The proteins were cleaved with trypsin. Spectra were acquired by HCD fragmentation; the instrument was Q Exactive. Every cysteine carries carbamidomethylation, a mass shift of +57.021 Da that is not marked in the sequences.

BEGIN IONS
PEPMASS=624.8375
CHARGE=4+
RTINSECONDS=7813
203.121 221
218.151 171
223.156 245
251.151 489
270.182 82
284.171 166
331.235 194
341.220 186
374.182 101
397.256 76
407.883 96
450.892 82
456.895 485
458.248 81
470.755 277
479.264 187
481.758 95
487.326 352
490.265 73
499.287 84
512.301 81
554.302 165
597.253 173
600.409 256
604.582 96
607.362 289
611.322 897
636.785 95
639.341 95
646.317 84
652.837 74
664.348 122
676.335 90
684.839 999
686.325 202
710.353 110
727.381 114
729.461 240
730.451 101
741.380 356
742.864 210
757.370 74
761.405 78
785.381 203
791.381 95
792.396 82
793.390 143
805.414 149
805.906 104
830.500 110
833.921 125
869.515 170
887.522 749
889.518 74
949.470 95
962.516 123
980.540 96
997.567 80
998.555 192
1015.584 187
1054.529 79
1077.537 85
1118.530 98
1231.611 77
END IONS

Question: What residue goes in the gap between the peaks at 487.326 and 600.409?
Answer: With a residue mass of 113.084, leucine or isoleucine (L/I) matches the gap of 113.083.

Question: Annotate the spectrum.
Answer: 218.151 y2, 331.235 y3, 487.326 y5, 600.409 y6, 830.500 y8, 887.522 y9, 1015.584 y10, 251.151 b2, 710.353 b7, 490.265 b9++, 554.302 b10++, 611.322 b11++, 407.883 b11+++, 684.839 b12++, 456.895 b12+++, 741.380 b13++, 805.414 b14++, 833.921 b15++, 869.515 y9-H2O, 997.567 y10-H2O, 998.555 y10-NH3, 499.287 y10-H2O++, 962.516 b9-NH3, 481.758 b9-NH3++, 223.156 a2, 270.182 int(IGV), 341.220 int(GVLA)

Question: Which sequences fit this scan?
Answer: HLSSGDLLRQNM[+15.9949]LQGTEIGVLAK 99%

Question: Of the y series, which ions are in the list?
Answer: y2, y3, y5, y6, y8, y9 and y10.

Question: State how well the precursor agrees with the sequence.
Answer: The m/z calculates to 624.8364, so the error is +1.7 ppm.

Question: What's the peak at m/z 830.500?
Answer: The signal at m/z 830.500 is annotated y8: the last 8 residues (TEIGVLAK), charge 1+.